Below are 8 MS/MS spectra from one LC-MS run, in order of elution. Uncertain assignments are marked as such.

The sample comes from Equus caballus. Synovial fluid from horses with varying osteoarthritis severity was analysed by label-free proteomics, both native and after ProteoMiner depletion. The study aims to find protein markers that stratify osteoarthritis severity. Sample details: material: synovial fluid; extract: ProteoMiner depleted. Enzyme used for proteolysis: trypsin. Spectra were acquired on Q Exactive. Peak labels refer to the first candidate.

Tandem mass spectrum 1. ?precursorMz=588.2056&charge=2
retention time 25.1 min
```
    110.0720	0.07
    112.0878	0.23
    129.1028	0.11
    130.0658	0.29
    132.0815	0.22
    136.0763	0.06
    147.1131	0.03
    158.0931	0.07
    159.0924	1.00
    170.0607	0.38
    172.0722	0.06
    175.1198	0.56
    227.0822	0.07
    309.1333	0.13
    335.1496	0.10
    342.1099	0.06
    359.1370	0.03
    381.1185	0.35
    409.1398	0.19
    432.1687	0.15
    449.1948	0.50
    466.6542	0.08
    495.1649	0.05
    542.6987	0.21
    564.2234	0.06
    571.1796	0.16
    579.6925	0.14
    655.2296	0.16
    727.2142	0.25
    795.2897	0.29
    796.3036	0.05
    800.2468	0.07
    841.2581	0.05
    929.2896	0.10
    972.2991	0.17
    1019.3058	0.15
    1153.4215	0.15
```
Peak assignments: 175.1198 y1; 335.1496 y2; 449.1948 y3; 564.2234 y4; 795.2897 y6; 466.6542 y7²⁺; 495.1649 y8²⁺; 381.1185 b3; 727.2142 b6; 841.2581 b7; 158.0931 y1-NH3; 432.1687 y3-NH3; 972.2991 y8-NH3; 579.6925 precursor-NH3²⁺; 112.0878 R-NH3 immonium; 159.0924 W immonium
Candidate: WGDAC(cam)DNC(cam)R plus a sodium ion in place of a proton (+21.982 Da), site not determined [90%]

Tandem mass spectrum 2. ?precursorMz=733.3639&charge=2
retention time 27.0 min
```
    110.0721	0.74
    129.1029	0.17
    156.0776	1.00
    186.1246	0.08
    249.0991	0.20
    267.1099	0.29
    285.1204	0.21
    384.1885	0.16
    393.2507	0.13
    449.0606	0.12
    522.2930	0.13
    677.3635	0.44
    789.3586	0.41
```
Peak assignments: 156.0776 y1; 285.1204 y2; 384.1885 y3; 677.3635 y6; 186.1246 b2; 789.3586 b8; 267.1099 y2-H2O; 393.2507 internal PPVV; 522.2930 internal PPVVE; 110.0721 H immonium
Candidate: KGTVAC(cam)GDPPVVEH [90%]

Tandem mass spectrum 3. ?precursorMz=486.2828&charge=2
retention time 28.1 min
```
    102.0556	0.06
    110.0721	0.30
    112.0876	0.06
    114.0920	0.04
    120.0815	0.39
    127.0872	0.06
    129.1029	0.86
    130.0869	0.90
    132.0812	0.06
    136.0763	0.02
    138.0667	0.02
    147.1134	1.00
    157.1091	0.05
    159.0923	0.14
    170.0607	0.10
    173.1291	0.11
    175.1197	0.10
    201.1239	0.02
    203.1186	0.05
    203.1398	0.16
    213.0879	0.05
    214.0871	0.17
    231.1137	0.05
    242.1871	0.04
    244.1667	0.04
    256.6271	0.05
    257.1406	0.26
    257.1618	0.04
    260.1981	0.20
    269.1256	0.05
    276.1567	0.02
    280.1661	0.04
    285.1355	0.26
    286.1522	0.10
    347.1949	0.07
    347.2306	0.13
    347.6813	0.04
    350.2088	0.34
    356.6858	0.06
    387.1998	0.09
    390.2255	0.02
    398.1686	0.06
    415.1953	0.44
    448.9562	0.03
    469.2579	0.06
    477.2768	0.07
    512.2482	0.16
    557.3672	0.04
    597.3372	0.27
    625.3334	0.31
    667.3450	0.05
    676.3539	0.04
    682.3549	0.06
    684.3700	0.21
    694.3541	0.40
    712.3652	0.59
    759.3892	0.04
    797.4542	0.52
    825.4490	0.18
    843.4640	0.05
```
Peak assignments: 147.1134 y1; 260.1981 y2; 347.2306 y3; 557.3672 y5; 286.1522 b2; 415.1953 b3; 512.2482 b4; 256.6271 b4²⁺; 625.3334 b5; 712.3652 b6; 356.6858 b6²⁺; 825.4490 b7; 129.1029 y1-H2O; 130.0869 y1-NH3; 242.1871 y2-H2O; 269.1256 b2-NH3; 398.1686 b3-NH3; 694.3541 b6-H2O; 347.6813 b6-H2O²⁺; 387.1998 a3; 597.3372 a5; 684.3700 a6; 797.4542 a7; 477.2768 precursor-H2O²⁺; 173.1291 internal LS-CO; 201.1239 internal LS; 102.0556 E immonium; 112.0876 R-NH3 immonium
Candidate: REEPLSLK [99%]

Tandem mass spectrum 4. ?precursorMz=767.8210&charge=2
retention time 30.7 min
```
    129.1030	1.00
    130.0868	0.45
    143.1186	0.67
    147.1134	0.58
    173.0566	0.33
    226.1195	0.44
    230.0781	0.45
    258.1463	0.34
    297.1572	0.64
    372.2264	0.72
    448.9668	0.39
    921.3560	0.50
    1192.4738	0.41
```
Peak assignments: 147.1134 y1; 372.2264 y3; 921.3560 y7; 1192.4738 y10; 173.0566 b2; 230.0781 b3; 129.1030 y1-H2O; 130.0868 y1-NH3; 258.1463 y2-NH3; 226.1195 internal PQ
Candidate: GDGIGDVC(cam)DNC(cam)PQK [90%]

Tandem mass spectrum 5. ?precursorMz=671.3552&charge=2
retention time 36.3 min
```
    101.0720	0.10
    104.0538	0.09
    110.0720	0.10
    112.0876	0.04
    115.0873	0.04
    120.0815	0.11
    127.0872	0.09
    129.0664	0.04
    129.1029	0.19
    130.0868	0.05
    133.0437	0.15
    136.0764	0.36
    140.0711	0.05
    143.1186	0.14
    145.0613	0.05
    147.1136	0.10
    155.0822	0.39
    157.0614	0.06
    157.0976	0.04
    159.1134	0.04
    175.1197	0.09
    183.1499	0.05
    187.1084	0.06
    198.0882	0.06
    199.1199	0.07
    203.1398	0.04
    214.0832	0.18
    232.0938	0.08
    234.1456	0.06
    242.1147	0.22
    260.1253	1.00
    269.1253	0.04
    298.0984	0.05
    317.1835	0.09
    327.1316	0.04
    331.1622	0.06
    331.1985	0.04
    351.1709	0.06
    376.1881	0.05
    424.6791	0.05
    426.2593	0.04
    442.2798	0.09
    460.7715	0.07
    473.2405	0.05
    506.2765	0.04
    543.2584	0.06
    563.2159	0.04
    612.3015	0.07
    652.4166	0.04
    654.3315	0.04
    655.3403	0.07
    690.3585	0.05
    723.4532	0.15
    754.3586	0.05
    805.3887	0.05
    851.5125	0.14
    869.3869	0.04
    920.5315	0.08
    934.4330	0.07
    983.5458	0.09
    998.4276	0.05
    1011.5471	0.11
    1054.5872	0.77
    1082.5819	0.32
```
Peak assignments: 260.1253 y3; 331.1622 y4; 187.1084 b2; 442.2798 b4; 652.4166 b6; 723.4532 b7; 851.5125 b8; 426.2593 b8²⁺; 1011.5471 b9; 506.2765 b9²⁺; 1082.5819 b10; 145.0613 y2-H2O; 242.1147 y3-H2O; 159.1134 a2; 983.5458 a9; 1054.5872 a10; 101.0720 Q immonium; 112.0876 R-NH3 immonium; 133.0437 C(cam) immonium
Candidate: VSVRPLAQC(cam)APGS [99%]

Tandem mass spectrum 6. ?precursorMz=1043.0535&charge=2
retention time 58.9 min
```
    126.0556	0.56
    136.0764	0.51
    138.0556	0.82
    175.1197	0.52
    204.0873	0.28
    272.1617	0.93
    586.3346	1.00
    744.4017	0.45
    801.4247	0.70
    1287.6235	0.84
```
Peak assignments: 175.1197 y1; 586.3346 y5; 744.4017 y7; 801.4247 y8; 1287.6235 y12; 272.1617 b3
Candidate: SAILTAQLDEELGGTPVQSR [90%]

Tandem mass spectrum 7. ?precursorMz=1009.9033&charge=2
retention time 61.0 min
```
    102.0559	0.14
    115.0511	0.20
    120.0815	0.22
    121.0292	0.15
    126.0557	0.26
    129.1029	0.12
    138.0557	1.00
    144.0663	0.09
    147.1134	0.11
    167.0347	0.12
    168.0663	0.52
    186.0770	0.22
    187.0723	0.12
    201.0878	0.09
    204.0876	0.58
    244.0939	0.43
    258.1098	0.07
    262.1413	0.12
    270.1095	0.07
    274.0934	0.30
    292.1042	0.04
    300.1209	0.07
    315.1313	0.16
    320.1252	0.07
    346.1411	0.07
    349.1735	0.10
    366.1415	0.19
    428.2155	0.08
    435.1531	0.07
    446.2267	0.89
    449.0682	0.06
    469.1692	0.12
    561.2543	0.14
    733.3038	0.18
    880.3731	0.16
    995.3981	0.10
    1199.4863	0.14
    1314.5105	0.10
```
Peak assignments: 147.1134 y1; 262.1413 y2; 349.1735 y3; 446.2267 y4; 561.2543 y5; 733.3038 y7; 880.3731 y8; 995.3981 y9; 1199.4863 y11; 1314.5105 y12; 115.0511 b2; 244.0939 b3; 315.1313 b4; 129.1029 y1-H2O; 428.2155 y4-H2O; 469.1692 b6-H2O; 187.0723 internal GE; 201.0878 internal EA; 258.1098 internal GEA; 300.1209 internal DPS; 320.1252 internal FDG; 435.1531 internal DGFD; 102.0559 E immonium; 120.0815 F immonium
Candidate: GGEAGDAFDGFDFGDDPSDK [99%]

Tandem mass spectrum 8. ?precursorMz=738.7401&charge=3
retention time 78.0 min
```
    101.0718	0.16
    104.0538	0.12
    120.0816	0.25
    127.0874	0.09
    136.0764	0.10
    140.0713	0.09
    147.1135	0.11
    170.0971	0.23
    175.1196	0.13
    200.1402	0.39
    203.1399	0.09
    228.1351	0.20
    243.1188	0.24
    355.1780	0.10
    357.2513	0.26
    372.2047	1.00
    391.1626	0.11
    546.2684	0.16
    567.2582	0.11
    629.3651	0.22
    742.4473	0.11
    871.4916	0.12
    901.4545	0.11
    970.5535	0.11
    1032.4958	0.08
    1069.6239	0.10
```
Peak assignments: 147.1135 y1; 357.2513 y3; 629.3651 y6; 742.4473 y7; 871.4916 y8; 970.5535 y9; 1069.6239 y10; 228.1351 b2; 546.2684 b5; 901.4545 b8; 1032.4958 b9; 101.0718 a1; 200.1402 a2; 104.0538 M immonium; 120.0816 F immonium
Candidate: (cam)-AVFNGLNQMIVVELGTNPLK [70%]